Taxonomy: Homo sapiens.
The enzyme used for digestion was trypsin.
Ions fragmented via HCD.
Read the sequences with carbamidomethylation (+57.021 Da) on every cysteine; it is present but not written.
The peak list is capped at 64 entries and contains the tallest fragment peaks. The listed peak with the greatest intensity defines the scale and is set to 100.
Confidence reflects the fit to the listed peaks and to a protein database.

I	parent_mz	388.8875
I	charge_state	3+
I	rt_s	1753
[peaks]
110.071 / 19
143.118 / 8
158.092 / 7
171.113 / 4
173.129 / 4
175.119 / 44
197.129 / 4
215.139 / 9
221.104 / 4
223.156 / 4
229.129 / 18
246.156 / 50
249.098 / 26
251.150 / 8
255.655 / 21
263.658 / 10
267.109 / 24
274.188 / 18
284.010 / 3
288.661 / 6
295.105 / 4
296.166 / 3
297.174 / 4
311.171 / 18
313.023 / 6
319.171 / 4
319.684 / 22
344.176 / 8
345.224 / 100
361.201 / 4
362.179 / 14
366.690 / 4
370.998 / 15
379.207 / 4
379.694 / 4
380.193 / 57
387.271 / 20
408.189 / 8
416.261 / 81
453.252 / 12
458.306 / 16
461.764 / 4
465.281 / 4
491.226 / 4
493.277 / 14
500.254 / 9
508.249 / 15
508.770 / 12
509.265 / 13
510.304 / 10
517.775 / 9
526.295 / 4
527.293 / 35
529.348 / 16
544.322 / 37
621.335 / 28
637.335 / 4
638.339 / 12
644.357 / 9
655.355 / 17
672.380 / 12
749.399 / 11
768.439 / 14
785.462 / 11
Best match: LEHLQQAVAR
How sure: 0.99
Lower-ranked matches: nothing close
Mods: none
Formula: C50H85N17O15
Calculated monoisotopic mass: 1163.6411 Da
Mass error: -0.4 ppm
Matched intensity: 72%
Protein match: Centrosome-associated protein CEP250 (CEP250, Q9BV73)
Position in protein: 2272-2281
Protein's organism: Homo sapiens
Order not shown by the fragments: L1-E2
Explained peaks:
ion	m/z
imm H	110.071
internal AV-CO	143.118
y1-NH3	158.092
internal AV	171.113
y1	175.119
a2	215.139
internal HL-CO	223.156
y2-NH3	229.129
y2	246.156
internal EH-H2O	249.098
internal HL	251.150
internal EH	267.109
b5²⁺	311.171
y3	345.224
b3-H2O	362.179
b6-NH3²⁺	366.690
internal HLQ	379.207
b3	380.193
y4	416.261
y8-NH3²⁺	453.252
y8²⁺	461.764
a4	465.281
b4	493.277
internal EHLQ	508.249
y9-NH3²⁺	517.775
y5-NH3	527.293
y5	544.322
b5	621.335
y6-NH3	655.355
y6	672.380
b6	749.399
y7-NH3	768.439
y7	785.462